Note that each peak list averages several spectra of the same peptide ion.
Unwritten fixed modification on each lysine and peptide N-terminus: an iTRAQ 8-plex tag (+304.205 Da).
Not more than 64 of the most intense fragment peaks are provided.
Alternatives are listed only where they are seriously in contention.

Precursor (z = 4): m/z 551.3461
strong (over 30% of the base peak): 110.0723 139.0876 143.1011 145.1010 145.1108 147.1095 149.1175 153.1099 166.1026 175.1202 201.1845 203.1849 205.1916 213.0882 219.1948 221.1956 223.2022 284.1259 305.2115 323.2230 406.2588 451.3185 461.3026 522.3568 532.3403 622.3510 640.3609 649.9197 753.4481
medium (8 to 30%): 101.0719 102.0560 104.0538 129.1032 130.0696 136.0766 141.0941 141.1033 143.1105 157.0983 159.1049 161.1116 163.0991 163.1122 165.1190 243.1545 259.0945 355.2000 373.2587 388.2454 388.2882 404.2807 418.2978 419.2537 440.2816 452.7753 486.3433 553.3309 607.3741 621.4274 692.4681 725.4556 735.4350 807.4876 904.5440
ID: TFSIIKPN(deam)AVAK (prob. 99%)
PTMs: deamidation on N8; Formula: C81[13C]21H172N23[15N]3O26; Monoisotopic mass: 2201.3552 Da; Matched intensity: 31%; Source protein: Nucleoside diphosphate kinase (ndk, P0A763); Protein positions: 6-17; Order not fixed by the main ion series: I5-K6
Peak assignments:
* 451.3185 = y(1)
* 305.2115 = whole tag
* 522.3568 = y(2)
* 640.3609 = b(3)
* 622.3510 = b(3)-H2O
* 284.1259 = int(PN(deam)A)
* 753.4481 = b(4)
* 649.9197 = b(6)^2+
* 406.2588 = b(1)
* 904.5440 = y(6)
* 452.7753 = y(6)^2+
* 807.4876 = y(5)
* 735.4350 = b(4)-H2O
* 553.3309 = b(2)
* 621.4274 = y(3)
* 692.4681 = y(4)
* 725.4556 = a(4)

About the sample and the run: Sample from Escherichia coli. Fragment ions were generated by HCD.